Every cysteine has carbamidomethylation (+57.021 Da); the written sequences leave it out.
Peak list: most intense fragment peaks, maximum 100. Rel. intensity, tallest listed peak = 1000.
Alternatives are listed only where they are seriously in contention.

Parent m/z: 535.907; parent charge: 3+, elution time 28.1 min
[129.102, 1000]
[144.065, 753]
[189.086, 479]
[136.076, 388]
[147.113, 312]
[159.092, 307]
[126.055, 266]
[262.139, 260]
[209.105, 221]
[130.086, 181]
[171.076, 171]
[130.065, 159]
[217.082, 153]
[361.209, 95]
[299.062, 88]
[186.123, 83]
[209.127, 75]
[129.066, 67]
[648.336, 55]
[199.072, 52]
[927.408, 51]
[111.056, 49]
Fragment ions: 129.102 (y_1-H2O), 189.086 (a_2), 136.076 (immonium Y), 147.113 (y_1), 159.092 (immonium W), 262.139 (y_2), 130.086 (y_1-NH3), 217.082 (b_2), 361.209 (y_3), 186.123 (int GK), 648.336 (y_5), 199.072 (b_2-H2O)
Peptide call: DTDGKYYDTWVDK
ID confidence: probable, 90%
Chemical formula: C72H100N16O26; Matched intensity: 64%; Backbone bonds with an ion: 5 of 12; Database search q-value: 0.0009; Source protein: Venom Protein (A0A646QC78); Position in protein: 101-113; Measured neutral mass: 1604.699 Da; Stretches of unproven order: D1-T2, D3-D8, T9-W10

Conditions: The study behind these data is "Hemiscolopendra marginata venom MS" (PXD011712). organism=Hemiscolopendra marginata. Digest: trypsin. MS/MS acquired on Q Exactive.